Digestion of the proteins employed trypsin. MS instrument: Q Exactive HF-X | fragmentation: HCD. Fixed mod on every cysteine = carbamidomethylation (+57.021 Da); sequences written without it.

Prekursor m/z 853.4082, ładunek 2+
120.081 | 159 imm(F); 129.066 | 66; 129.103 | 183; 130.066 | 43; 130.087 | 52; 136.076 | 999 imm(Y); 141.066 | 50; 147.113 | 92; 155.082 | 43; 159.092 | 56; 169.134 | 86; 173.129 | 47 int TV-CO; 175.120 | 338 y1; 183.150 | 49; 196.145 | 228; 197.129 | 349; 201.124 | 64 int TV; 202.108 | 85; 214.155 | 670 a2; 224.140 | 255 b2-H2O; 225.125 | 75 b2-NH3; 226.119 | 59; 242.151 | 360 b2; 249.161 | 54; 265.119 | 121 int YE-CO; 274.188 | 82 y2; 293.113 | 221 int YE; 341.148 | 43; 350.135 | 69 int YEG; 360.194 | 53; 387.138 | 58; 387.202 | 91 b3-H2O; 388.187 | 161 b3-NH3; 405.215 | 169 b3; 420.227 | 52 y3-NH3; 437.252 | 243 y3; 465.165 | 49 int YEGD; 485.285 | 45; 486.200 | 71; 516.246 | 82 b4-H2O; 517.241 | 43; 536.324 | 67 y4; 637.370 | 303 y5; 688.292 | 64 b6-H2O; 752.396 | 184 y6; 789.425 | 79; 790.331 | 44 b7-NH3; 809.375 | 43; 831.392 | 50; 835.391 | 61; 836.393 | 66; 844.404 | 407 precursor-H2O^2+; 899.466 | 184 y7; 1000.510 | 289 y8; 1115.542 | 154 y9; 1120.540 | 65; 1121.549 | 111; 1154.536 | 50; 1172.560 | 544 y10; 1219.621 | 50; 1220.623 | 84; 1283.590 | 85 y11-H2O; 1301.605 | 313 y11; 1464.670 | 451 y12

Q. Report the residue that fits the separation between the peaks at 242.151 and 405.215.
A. They sit 163.064 apart, and that matches tyrosine (Y) (residue mass 163.063).

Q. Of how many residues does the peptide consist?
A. 14 residues in total.

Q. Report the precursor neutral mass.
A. Using (m/z − 1.00728) × 2, the mass is 1704.802 Da.

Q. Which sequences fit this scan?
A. QLYEGDTFDTVYVR
Certainty: high, 99%

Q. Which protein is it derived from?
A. Heat shock protein 40 (Hsp, D7G5P1), residues 173 to 186.

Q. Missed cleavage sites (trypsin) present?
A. Zero.